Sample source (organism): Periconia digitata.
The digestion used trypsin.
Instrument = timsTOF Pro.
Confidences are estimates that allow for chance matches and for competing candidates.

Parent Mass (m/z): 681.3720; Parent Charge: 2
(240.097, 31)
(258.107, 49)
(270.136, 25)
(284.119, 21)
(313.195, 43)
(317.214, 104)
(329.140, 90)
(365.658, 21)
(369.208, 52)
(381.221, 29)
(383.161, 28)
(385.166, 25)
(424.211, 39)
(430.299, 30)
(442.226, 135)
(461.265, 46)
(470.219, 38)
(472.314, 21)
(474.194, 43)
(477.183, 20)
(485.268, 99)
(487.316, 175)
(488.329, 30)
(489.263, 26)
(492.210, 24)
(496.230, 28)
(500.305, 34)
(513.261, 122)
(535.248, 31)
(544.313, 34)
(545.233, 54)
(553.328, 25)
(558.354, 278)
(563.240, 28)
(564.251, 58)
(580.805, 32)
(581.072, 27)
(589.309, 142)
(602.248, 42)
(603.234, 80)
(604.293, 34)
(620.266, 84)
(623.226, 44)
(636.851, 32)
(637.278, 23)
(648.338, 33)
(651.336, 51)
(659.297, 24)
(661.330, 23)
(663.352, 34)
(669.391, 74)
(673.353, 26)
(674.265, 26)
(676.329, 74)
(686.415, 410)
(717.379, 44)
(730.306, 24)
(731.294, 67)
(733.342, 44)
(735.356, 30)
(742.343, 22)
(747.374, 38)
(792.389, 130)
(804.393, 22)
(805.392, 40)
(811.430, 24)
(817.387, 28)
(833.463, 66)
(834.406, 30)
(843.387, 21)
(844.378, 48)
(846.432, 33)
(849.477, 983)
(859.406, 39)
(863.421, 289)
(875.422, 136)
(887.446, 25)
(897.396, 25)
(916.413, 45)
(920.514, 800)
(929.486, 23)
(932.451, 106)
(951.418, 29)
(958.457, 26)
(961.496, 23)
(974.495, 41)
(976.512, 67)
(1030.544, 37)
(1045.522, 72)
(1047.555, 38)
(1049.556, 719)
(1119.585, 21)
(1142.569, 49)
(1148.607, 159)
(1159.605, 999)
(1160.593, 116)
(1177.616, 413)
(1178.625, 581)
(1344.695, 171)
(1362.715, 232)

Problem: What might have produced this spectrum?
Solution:
1) AIQEAYQAGLIGK, probability 99%

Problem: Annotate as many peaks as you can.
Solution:
int. QE-H2O	240.097
int. QE	258.107
y3	317.214
b4-H2O	424.211
y4	430.299
b4	442.226
a5	485.268
y5	487.316
b5-NH3	496.230
b5	513.261
y6	558.354
y11-NH3^2	580.805
y11^2	589.309
y12-H2O^2	636.851
b6-NH3	659.297
y7-NH3	669.391
b6	676.329
y7	686.415
b7	804.393
y8	849.477
b8	875.422
y9	920.514
b9	932.451
b10	1045.522
y10	1049.556
y11-H2O	1159.605
y11-NH3	1160.593
y11	1177.616
y11 iso1	1178.625

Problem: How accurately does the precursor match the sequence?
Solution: -4.1 ppm, based on a calculated m/z of 681.3748.

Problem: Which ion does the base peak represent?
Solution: mz=1159.605; ion=y11-H2O; description=the last 11 residues (QEAYQAGLIGK), charge 1+ after loss of water

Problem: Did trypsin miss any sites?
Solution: None.